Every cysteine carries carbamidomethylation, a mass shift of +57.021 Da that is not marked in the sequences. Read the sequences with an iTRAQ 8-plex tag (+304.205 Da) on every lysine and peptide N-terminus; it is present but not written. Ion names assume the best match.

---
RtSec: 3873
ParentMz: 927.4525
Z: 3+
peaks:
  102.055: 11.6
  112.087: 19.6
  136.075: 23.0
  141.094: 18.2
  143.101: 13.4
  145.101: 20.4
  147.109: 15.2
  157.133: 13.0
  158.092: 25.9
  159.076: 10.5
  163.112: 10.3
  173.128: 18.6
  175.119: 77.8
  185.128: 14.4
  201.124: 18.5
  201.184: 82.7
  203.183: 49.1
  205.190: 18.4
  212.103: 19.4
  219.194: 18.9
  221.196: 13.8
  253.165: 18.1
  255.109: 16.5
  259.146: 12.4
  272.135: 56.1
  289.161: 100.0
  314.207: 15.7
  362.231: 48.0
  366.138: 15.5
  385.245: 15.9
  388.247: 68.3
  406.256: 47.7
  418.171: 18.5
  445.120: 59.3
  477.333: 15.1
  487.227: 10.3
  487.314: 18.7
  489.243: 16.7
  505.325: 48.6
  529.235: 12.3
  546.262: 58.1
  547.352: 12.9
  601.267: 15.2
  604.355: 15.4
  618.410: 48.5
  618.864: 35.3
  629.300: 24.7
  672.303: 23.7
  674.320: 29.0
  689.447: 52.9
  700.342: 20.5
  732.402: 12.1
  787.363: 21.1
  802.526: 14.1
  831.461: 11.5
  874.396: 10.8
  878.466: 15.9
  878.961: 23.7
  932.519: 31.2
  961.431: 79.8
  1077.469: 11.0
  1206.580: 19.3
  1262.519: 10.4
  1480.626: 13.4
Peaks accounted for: 175.119 is y1 +R, 289.161 is y2 +N, 489.243 is y4 +AE, 546.262 is y5 +G, 406.256 is b1 +T, 505.325 is b2 +V, 618.410 is b3 +L, 689.447 is b4 +A, 802.526 is b5 +I, 618.864 is b8²⁺ +RYD, 878.466 is b13²⁺, 158.092 is y1-NH3, 272.135 is y2-NH3, 529.235 is y5-NH3, 629.300 is y6-CH4SO, 700.342 is y7-CH4SO, 787.363 is y8-CH4SO, 874.396 is y9-CH4SO, 961.431 is y10-CH4SO, 1262.519 is y13-CH4SO, 1480.626 is y15-CH4SO, 487.314 is b2-H2O, 477.333 is a2, 102.055 is immonium E, 112.087 is immonium R-NH3, 136.075 is immonium Y, 878.961 is b13²⁺ 13C
Putative peptide: TVLAIRYDAFGEDSSSAM(+15.99)GAENR
Probability correct: 0.99
Modified residues: oxidation on M18 | Elemental formula: C110[13C]7H186N33[15N]O42S | Theoretical neutral mass: 2779.3390 Da | Error: -1.2 ppm | Share of listed intensity explained: 52% | Bond coverage: 11 of 22 | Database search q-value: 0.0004 | Precursor neutral mass: 2779.336 Da | Order not shown by the fragments: R6-D8, A9-D13, S14-M18, A20-E21

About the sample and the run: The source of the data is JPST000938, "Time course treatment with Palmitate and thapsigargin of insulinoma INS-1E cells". The sample material stems from Rattus rattus. Conditions of this sample: material: INS-1E insulinoma cells; strain: INS-1E. The protease used was trypsin. Which instrument and fragmentation? LTQ Orbitrap Velos and HCD.